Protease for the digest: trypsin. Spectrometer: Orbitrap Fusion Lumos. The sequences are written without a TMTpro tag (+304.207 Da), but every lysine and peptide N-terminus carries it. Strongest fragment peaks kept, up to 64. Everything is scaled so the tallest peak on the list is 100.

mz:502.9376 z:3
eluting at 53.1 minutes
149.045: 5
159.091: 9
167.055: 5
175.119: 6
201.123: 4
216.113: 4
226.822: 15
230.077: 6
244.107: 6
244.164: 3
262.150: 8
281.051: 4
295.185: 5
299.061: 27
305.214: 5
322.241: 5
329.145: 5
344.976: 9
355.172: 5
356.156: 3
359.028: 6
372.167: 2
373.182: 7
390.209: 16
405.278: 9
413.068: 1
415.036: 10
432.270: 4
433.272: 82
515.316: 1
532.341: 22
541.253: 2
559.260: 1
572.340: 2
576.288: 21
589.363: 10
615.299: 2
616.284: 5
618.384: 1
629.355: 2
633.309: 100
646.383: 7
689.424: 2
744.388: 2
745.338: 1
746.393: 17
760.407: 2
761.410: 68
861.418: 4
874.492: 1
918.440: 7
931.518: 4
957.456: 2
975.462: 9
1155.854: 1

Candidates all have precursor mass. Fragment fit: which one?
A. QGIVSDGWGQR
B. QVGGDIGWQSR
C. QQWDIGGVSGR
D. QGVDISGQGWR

Choice B (QVGGDIGWQSR).

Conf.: near certain
What each peak is:
- 633.309: y5+
- 433.272: b1+
- 761.410: b5+
- 532.341: b2+
- 576.288: y4+
- 746.393: y6+
- 390.209: y3+
- 589.363: b3+
- 975.462: y9+
- 405.278: a1+
- 159.091: imm(W)
- 262.150: y2+
- 373.182: y3-NH3+
- 646.383: b4+
- 918.440: y8+
- 244.107: int GW
- 230.077: int GGD
- 175.119: y1+
- 305.214: whole tag
- 329.145: int VGGD
- 616.284: y5-NH3+
- 216.113: int GW-CO
- 861.418: y7+
- 931.518: b7+
- 615.299: y5-H2O+
- 372.167: int GWQ
- 744.388: b5-NH3+
- 629.355: b4-NH3+
- 572.340: b3-NH3+
- 957.456: y9-H2O+
- 559.260: y4-NH3+
- 515.316: b2-NH3+
- 874.492: b6+